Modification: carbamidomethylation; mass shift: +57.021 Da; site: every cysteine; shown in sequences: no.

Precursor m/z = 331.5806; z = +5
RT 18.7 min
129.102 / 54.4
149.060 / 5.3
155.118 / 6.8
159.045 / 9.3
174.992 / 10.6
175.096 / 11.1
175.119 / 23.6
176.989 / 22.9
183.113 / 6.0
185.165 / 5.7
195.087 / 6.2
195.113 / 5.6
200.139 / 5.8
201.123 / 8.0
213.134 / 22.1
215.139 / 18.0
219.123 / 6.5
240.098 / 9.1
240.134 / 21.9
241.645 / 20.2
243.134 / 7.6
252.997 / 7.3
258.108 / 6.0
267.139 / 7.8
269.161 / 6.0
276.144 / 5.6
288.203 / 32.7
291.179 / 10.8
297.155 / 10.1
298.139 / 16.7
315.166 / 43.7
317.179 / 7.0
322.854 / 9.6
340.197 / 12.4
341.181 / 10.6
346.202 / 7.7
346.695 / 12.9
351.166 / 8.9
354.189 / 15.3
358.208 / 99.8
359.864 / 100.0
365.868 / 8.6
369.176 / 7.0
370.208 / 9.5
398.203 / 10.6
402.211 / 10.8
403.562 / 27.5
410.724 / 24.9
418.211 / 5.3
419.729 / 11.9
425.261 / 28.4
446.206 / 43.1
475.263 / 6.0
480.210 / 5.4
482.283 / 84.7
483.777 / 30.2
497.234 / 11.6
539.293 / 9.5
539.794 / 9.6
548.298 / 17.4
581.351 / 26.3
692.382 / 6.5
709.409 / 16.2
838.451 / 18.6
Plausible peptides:
- KADMLEKEQVGHIR - near certain
Mods: none | Chemical formula: C70H120N22O22S | Calculated monoisotopic mass: 1652.8668 Da | Matched intensity: 55% | Species: Homo sapiens | Residues whose order the peaks leave open: K1-A2
Identified fragments:
175.12 → y1 +R
288.20 → y2 +I
425.26 → y3 +H
213.13 → y3++
482.28 → y4 +G
241.65 → y4++
581.35 → y5 +V
291.18 → y5++
709.41 → y6 +Q
838.45 → y7 +E
419.73 → y7++
483.78 → y8++ +K
322.85 → y8+++
548.30 → y9++ +E
365.87 → y9+++
403.56 → y10+++ +L
200.14 → b2 +KA
315.17 → b3 +D
446.21 → b4 +M
692.38 → y6-NH3
346.70 → y6-NH3++
410.72 → y7-H2O++
475.26 → y8-NH3++
539.29 → y9-H2O++
183.11 → b2-NH3
297.16 → b3-H2O
298.14 → b3-NH3
418.21 → a4
195.09 → internal GH
215.14 → internal LE-CO
240.10 → internal EQ-H2O
243.13 → internal LE
258.11 → internal EQ
539.79 → y9-H2O++ M+1

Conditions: Sample origin: Homo sapiens. Conditions of this sample: strain: A549; material: cells; treatment: TNF-alpha; extract: FLAG-TNF receptor complex pull-down, in-gel digestion; method: SILAC labelling; fraction: 5. Proteins were cut into peptides with trypsin. Which fragmentation method? HCD.